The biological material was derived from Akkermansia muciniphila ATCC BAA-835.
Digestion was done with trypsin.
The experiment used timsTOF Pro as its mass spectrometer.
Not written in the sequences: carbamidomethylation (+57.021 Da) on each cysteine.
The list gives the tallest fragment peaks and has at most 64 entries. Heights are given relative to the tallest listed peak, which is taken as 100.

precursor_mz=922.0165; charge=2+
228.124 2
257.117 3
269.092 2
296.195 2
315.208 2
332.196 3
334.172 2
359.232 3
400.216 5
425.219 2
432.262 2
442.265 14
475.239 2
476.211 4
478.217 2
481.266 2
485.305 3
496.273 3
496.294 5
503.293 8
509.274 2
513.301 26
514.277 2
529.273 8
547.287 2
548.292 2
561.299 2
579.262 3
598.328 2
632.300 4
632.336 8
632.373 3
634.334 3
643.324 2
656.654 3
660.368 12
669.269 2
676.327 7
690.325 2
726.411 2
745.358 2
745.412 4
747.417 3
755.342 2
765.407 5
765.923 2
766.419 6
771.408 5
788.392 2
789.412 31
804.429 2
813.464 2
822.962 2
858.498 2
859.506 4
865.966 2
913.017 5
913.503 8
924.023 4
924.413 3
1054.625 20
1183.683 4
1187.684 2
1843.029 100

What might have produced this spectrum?
LSIQAFEPVLIEGSAIR
Reliability: high

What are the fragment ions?
b3-H2O (296.195); int. SIQA (400.216); b4 (442.265); int. QAFE (476.211); a5 (485.305); b5-NH3 (496.273); y5 (503.293); b5 (513.301); y6 (632.336); a6 (632.373); b6 (660.368); y7 (745.412); y14++ (765.407); b7-H2O (771.408); b7 (789.412); y8 (858.498); p-H2O++ (913.017); p-NH3++ (913.503); y10 (1054.625); y11 (1183.683); p (1843.029)